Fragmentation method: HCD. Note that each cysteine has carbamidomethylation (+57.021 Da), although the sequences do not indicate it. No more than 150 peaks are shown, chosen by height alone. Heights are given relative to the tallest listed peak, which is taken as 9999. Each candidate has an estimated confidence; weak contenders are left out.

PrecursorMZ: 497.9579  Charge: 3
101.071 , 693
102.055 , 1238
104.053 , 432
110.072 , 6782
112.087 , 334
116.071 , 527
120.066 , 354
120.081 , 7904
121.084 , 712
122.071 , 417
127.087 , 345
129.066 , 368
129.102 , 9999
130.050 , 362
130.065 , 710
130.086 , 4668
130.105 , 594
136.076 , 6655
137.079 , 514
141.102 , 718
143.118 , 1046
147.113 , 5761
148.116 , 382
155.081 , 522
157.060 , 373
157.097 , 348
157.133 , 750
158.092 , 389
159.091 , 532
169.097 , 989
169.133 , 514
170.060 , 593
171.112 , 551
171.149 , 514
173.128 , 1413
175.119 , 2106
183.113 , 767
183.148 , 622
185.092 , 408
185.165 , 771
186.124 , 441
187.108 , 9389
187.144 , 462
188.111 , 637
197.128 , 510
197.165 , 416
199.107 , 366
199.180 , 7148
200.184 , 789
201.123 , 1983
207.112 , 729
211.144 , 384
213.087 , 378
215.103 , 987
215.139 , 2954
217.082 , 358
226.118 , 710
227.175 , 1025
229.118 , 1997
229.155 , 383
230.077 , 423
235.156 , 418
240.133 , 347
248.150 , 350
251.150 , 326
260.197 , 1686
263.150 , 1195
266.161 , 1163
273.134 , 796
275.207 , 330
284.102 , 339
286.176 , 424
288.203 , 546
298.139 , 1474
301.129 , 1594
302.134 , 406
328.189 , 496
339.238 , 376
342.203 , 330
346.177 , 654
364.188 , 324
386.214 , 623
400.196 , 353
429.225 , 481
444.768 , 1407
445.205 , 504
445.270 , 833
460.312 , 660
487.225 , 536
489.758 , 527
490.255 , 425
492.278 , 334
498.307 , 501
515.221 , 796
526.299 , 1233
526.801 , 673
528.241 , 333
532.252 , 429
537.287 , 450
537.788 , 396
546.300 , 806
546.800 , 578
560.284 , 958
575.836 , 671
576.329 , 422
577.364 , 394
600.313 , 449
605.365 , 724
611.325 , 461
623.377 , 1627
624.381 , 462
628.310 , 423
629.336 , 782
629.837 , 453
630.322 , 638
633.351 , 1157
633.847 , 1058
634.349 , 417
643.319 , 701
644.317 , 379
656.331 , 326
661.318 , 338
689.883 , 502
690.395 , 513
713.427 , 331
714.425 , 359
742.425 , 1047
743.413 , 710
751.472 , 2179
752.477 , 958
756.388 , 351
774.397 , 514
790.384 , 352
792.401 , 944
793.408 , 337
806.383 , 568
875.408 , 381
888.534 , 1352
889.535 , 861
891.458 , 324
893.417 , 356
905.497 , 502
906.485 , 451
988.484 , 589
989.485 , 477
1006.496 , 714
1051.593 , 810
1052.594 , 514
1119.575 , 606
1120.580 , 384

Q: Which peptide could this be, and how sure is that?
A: IIDVYHKYSLIK (prob. 0.99)

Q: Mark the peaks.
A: imm H = 110.072, y1-H2O = 129.102, y1-NH3 = 130.086, imm Y = 136.076, imm Y isotope = 137.079, y1 = 147.113, y1 isotope = 148.116, y3++ = 187.144, a2 = 199.180, a2 isotope = 200.184, b2 = 227.175, y2 = 260.197, int IDV = 328.189, b3 = 342.203, int YSL-H2O = 346.177, int YSL = 364.188, int VYH = 400.196, int YHK = 429.225, y7++ = 444.768, y7++ isotope = 445.270, y4 = 460.312, p-NH3+++ = 492.278, int DVYH = 515.221, y8++ = 526.299, y8++ isotope = 526.801, y9++ = 575.836, y5-H2O = 605.365, y5 = 623.377, y5 isotope = 624.381, y10++ = 633.351, y10++ isotope = 633.847, y10++ 2nd isotope = 634.349, y11++ = 689.883, y6 = 751.472, y6 isotope = 752.477, y7 = 888.534, y7 isotope = 889.535, y8 = 1051.593, y8 isotope = 1052.594, b9 = 1119.575, b9 isotope = 1120.580